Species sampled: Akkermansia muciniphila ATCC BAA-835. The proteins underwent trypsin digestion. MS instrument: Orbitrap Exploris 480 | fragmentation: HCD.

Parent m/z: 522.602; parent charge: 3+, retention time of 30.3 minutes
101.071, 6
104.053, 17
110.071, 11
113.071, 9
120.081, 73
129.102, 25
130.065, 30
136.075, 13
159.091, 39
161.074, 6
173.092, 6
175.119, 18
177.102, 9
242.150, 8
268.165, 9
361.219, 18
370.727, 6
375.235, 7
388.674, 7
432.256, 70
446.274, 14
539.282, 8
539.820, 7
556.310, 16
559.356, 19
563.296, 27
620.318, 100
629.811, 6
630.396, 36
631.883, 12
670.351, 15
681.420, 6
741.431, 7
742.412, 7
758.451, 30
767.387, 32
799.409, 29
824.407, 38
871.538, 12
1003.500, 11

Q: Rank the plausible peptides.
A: KAIDQWGFGMASVR
Probability correct: 0.99

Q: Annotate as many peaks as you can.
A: 101.071 -> imm(Q) | 104.053 -> imm(M) | 120.081 -> imm(F) | 159.091 -> imm(W) | 175.119 -> y1 | 361.219 -> y3 | 432.256 -> y4 | 539.282 -> b5-NH3 | 556.310 -> b5 | 563.296 -> y5 | 620.318 -> y6 | 767.387 -> y7 | 799.409 -> b7 | 824.407 -> y8 | 1003.500 -> b9
Looks chimeric with: ATLQALASLR, 2+, precursor 522.32. Ions: 173.092 -> b2 | 375.235 -> y3 | 446.274 -> y4 | 559.356 -> y5 | 630.396 -> y6 | 758.451 -> y7 | 871.538 -> y8